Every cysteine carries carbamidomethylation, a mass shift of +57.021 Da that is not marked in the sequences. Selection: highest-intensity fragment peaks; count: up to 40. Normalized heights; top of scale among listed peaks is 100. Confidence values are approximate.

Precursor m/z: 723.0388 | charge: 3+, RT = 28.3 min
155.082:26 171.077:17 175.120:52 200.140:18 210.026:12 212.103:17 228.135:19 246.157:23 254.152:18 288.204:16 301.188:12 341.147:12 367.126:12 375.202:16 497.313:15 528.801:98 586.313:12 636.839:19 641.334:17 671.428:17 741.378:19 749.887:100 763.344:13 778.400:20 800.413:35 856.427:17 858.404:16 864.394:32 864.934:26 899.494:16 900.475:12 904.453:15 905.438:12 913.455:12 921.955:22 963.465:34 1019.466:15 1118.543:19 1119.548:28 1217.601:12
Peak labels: y14++ 749.89; y10++ 528.80; y1 175.12; y15++ 800.41; y16++ 864.93; int. GP 155.08; y2 246.16; y17++ 921.96; b3 228.14; y14-NH3++ 741.38; y12++ 636.84; a3 200.14; y16-NH3++ 856.43; int. PN 212.10; y6 671.43; int. PNE 341.15; y11++ 586.31
Assignment: GLGPNETPETDGGRDNVLVAR [99%]
Formula: C89H147N29O34; Theoretical neutral mass: 2166.0665 Da; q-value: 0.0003; From protein: Matrix extracellular phosphoglycoprotein (MEPE, D6C6M4); Protein positions: 270-290; Observed mass: 2166.095 Da; Residues the ladder does not order: G1-G3, P8-E9, G12-D15, N16-V19

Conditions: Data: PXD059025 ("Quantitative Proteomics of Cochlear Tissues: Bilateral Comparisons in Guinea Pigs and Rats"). The study covers Rattus norvegicus and Cavia porcellus. Recorded for this sample: run type: fraction series; material: cochlea (whole tissue); health: healthy; extract: SDS-PAGE in-gel trypsin digest; fraction: gel slice 2. Digestion was done with trypsin. Tandem mass spectra were obtained on Q Exactive by means of HCD fragmentation.